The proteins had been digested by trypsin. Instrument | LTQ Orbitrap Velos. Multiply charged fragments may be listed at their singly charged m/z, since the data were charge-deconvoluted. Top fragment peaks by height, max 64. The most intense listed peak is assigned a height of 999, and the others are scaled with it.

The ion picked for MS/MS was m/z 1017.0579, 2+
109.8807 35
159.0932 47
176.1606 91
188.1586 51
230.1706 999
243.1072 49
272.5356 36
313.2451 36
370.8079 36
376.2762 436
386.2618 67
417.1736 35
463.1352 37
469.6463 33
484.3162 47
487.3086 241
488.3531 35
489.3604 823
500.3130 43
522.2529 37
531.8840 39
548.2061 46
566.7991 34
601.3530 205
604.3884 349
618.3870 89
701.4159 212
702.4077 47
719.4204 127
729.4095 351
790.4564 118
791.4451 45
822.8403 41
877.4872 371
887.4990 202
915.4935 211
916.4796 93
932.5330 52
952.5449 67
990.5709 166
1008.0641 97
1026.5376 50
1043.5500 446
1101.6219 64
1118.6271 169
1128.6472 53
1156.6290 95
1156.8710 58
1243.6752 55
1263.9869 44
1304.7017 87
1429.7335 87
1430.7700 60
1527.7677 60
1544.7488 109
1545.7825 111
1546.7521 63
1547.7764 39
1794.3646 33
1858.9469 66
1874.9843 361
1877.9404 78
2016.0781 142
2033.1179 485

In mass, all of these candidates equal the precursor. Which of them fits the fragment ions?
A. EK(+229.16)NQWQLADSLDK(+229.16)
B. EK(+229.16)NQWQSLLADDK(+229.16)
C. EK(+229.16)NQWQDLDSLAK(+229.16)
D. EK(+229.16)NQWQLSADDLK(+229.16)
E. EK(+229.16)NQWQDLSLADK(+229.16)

(D)
Ion types: b and y; matched: 14 for A, 12 for B, 10 for C, 19 for D and 10 for E.

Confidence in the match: 99%
Peak labels: W immonium = 159.0932; intact tag = 230.1706; int NQ = 243.1072; y1 = 376.2762; b2 = 487.3086; y2 = 489.3604; b3 = 601.3530; y3 = 604.3884; a4 = 701.4159; y4 = 719.4204; b4 = 729.4095; y5 = 790.4564; y6 = 877.4872; a5 = 887.4990; b5 = 915.4935; y12++ = 952.5449; y7 = 990.5709; precursor-H2O++ = 1008.0641; b6-NH3 = 1026.5376; b6 = 1043.5500; y8 = 1118.6271; b7 = 1156.6290; b8 = 1243.6752; y9 = 1304.7017; b10 = 1429.7335; b11 = 1544.7488; precursor = 2033.1179